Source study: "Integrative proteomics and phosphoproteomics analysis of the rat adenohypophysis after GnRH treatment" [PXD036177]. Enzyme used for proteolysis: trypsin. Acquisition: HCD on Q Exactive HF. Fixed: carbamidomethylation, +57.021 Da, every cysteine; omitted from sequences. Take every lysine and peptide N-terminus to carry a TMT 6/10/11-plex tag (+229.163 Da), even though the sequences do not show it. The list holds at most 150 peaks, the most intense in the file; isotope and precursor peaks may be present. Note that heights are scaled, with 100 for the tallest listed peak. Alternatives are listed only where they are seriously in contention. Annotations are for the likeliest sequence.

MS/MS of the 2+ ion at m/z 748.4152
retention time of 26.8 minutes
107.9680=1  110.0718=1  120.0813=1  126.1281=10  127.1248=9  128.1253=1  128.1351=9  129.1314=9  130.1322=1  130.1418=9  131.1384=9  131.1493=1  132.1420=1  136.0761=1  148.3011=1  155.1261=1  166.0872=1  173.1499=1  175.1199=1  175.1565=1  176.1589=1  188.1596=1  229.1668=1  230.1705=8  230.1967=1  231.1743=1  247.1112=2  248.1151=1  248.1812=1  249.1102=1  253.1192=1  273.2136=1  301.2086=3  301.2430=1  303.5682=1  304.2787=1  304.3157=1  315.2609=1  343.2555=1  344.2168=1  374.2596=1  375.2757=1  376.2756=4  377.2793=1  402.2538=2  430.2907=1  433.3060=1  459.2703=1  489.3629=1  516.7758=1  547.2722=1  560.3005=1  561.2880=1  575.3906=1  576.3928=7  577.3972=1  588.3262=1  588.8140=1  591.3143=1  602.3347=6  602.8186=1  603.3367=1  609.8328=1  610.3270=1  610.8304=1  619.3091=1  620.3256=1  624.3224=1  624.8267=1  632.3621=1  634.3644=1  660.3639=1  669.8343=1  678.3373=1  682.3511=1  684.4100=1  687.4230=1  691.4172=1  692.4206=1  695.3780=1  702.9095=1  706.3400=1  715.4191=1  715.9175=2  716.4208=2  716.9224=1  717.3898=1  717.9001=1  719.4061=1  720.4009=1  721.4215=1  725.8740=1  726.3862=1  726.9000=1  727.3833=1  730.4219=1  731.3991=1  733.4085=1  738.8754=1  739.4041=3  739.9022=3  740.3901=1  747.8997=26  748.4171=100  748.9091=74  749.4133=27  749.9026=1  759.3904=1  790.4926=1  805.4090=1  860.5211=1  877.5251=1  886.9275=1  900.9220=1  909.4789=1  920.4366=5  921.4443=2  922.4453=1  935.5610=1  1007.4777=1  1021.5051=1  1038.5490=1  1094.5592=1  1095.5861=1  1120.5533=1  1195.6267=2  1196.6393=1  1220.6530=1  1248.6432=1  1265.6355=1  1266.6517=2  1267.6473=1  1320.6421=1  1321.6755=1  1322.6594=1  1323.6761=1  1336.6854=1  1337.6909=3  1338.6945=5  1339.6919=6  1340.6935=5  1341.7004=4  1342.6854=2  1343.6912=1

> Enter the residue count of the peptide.
10 residues.

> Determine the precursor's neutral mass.
1494.816 Da, found by subtracting 1.00728 from the m/z and multiplying the difference by 2.

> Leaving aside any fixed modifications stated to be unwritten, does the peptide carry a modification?
No, nothing to report.

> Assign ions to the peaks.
[(748.4171, "p++"), (126.1281, "reporter ion"), (127.1248, "reporter ion"), (129.1314, "reporter ion"), (128.1351, "reporter ion"), (130.1418, "reporter ion"), (131.1384, "reporter ion"), (230.1705, "cleaved tag"), (576.3928, "y3+"), (920.4366, "b7+"), (376.2756, "y1+"), (739.9022, "p-NH3++"), (301.2086, "b1+"), (739.4041, "p-H2O++"), (921.4443, "b7+ isotope"), (1195.6267, "y9+"), (402.2538, "b2+"), (691.4172, "y4+"), (273.2136, "a1+"), (577.3972, "y3+ isotope"), (805.4090, "b6+"), (706.3400, "b5+"), (1007.4777, "b8+"), (1120.5533, "b9+"), (619.3091, "b4+"), (1094.5592, "y8+"), (790.4926, "y5+"), (922.4453, "b7+ 2nd isotope"), (459.2703, "b3+"), (1196.6393, "y9+ isotope"), (489.3629, "y2+"), (877.5251, "y6+"), (377.2793, "y1+ isotope"), (591.3143, "a4+"), (132.1420, "reporter ion isotope"), (131.1493, "reporter ion"), (130.1322, "reporter ion"), (692.4206, "y4+ isotope"), (374.2596, "a2+"), (231.1743, "cleaved tag isotope"), (128.1253, "reporter ion")]

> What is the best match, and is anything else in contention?
ATGCSVDSLK
Reliability: 99%

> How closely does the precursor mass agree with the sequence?
The deviation from the calculated m/z of 748.4132 is +2.7 ppm.